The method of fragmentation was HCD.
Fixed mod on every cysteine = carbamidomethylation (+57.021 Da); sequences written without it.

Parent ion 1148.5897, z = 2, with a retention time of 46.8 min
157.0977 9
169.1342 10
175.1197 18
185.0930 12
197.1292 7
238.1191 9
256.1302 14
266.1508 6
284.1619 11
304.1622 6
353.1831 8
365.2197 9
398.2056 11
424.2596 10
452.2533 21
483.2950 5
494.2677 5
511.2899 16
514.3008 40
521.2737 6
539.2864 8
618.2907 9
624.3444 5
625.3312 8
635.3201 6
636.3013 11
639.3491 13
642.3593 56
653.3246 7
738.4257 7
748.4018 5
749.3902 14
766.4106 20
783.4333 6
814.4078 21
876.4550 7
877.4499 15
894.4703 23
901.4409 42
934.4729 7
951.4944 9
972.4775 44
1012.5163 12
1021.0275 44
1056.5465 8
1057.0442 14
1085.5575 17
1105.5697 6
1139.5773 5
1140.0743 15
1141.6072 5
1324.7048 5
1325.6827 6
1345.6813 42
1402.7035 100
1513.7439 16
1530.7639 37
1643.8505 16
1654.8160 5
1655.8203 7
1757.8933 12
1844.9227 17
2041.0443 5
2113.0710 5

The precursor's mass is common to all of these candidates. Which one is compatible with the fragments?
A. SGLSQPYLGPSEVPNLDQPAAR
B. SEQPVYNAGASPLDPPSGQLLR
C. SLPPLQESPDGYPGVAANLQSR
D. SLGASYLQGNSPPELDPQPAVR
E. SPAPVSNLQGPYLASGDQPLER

(E)
Matched b and y fragment ions: 1 for A, 1 for B, 1 for C, 2 for D and 28 for E.

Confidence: secure, 99%
Assigned peaks: 175.1197 -> y1 +R, 304.1622 -> y2 +E, 514.3008 -> y4 +PL, 642.3593 -> y5 +Q, 814.4078 -> y7 +GD, 901.4409 -> y8 +S, 972.4775 -> y9 +A, 1085.5575 -> y10 +L, 1345.6813 -> y12 +PY, 1402.7035 -> y13 +G, 1530.7639 -> y14 +Q, 1643.8505 -> y15 +L, 1757.8933 -> y16 +N, 1844.9227 -> y17 +S, 2041.0443 -> y19 +PV, 1021.0275 -> y19^2, 1056.5465 -> y20^2 +A, 185.0930 -> b2 +SP, 256.1302 -> b3 +A, 353.1831 -> b4 +P, 452.2533 -> b5 +V, 539.2864 -> b6 +S, 653.3246 -> b7 +N, 766.4106 -> b8 +L, 894.4703 -> b9 +Q, 951.4944 -> b10 +G, 1324.7048 -> b13 +PYL, 1654.8160 -> b17, 624.3444 -> y5-18, 625.3312 -> y5-17, 1513.7439 -> y14-17, 1012.5163 -> y19-17^2, 238.1191 -> b3-18, 521.2737 -> b6-18, 635.3201 -> b7-18, 636.3013 -> b7-17, 748.4018 -> b8-18, 749.3902 -> b8-17, 876.4550 -> b9-18, 877.4499 -> b9-17, 934.4729 -> b10-17, 157.0977 -> a2, 424.2596 -> a5, 511.2899 -> a6, 1139.5773 -> prec-18^2, 1140.0743 -> prec-17^2, 169.1342 -> int. PV-28, 197.1292 -> int. PV, 266.1508 -> int. PAP, 284.1619 -> int. PVS, 365.2197 -> int. PAPV, 398.2056 -> int. PVSN, 639.3491 -> int. PVSNLQ, 1057.0442 -> y20^2 13C, 1655.8203 -> b17 13C